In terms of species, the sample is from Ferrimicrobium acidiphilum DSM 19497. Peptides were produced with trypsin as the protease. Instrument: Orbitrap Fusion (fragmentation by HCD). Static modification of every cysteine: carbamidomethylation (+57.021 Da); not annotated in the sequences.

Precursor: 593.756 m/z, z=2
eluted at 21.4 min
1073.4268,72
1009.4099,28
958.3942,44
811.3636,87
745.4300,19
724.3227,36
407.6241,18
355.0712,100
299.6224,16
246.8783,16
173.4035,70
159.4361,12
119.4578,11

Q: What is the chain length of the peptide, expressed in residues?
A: Residue count: 9.

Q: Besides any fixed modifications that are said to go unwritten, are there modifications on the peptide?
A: Yes. On the peptide: oxidation on M3.

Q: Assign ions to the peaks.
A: y5 at 724.3227, y6 at 811.3636, y7 at 958.3942, y8 at 1073.4268

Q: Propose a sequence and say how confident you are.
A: IDM(+15.99)SEYQER
Conf.: 0.99

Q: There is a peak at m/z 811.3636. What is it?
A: Ion y6 is the peak at m/z 811.3636: the last 6 residues (SEYQER), charge 1+.